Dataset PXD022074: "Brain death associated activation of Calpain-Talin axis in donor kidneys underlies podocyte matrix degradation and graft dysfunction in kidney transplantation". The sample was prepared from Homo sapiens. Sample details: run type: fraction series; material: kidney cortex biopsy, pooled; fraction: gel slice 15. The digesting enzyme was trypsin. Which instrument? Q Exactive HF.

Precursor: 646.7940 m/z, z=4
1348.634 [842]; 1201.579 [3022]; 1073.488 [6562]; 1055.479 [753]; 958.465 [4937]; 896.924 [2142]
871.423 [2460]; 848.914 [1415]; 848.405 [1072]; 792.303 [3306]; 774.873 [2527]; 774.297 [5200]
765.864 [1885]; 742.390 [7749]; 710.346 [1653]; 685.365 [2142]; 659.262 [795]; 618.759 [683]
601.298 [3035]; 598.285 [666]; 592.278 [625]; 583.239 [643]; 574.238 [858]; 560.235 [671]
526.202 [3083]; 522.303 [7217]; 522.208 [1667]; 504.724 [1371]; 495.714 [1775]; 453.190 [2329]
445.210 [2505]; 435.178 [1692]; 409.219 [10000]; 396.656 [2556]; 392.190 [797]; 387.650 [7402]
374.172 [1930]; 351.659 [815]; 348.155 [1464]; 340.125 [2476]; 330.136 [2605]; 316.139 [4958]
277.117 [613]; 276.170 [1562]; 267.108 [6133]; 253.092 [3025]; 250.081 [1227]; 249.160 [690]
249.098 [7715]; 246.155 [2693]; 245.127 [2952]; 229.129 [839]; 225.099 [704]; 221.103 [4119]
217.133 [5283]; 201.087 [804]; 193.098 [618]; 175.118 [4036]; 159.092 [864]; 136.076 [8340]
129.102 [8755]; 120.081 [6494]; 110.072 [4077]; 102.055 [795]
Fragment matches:
a1+: 102.055
H immonium: 110.072
F immonium: 120.081
Y immonium: 136.076
W immonium: 159.092
y1+: 175.118
int. EA: 201.087
int. PF-CO: 217.133
int. SH: 225.099
y2-NH3+: 229.129
int. PF: 245.127
y2+: 246.155
b2-H2O+: 249.098
int. HD: 253.092
b2+: 267.108
int. FK: 276.170
int. FE: 277.117
b5-H2O++: 330.136
int. SHD: 340.125
int. FEA: 348.155
int. PFE: 374.172
b6-H2O++: 387.650
y3-NH3+: 392.190
b6++: 396.656
y3+: 409.219
b3-H2O+: 435.178
int. PFEA: 445.210
b3+: 453.190
b4-H2O+: 522.208
y4+: 522.303
int. WSHD: 526.202
b9-H2O++: 574.238
b9++: 583.239
int. PFEAF: 592.278
y15+++: 598.285
y10++: 601.298
b10++: 618.759
b5-H2O+: 659.262
y5+: 685.365
y12++: 710.346
y6+: 742.390
y13-H2O++: 765.864
b6-H2O+: 774.297
y13++: 774.873
b6+: 792.303
y14++: 848.405
y14++ 13C: 848.914
y7+: 871.423
y15++: 896.924
y8+: 958.465
y9-H2O+: 1055.479
y9+: 1073.488
y10+: 1201.579
y11+: 1348.634
Possible peptides: {"EHWSHDPFEAFKDSEGYIYAR": "99%"}
Modifications: none
Monoisotopic mass: 2583.1455 Da
Intensity explained: 86%
Cleavages seen: 17 of 20
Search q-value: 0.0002
Organism: Homo sapiens
Measured neutral mass: 2583.147 Da